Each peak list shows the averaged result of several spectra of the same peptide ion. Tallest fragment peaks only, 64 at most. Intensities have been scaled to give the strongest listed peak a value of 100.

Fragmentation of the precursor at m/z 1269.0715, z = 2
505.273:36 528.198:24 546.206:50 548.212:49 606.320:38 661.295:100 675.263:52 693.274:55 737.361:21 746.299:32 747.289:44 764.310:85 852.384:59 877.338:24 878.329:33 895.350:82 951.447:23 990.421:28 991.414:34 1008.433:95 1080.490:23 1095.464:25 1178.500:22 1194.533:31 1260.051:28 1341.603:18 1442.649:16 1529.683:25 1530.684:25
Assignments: y4 (505.27) | y5 (606.32) | y6 (737.36) | y7 (852.38) | y8 (951.45) | y9 (1080.49) | y10 (1194.53) | y11 (1341.60) | y12 (1442.65) | y13 (1529.68) | b5 (546.21) | b6 (693.27) | b7 (764.31) | b8 (895.35) | b9 (1008.43) | b10 (1095.46) | b5-H2O (528.20) | b6-H2O (675.26) | b7-H2O (746.30) | b7-NH3 (747.29) | b8-H2O (877.34) | b8-NH3 (878.33) | b9-H2O (990.42) | b9-NH3 (991.41) | b11-H2O (1178.50) | precursor-H2O++ (1260.05) | y13 iso1 (1530.68)
Plausible peptides:
- DSQNTFAMLSTFNEVDMTNLMK | near certain
Molecular formula: C107H169N27O38S3
Explained intensity: 87%
Residues the ladder does not order: D1-T5, N19-K22

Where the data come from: Organism: Zea mays. MS2 fragmentation method: CID.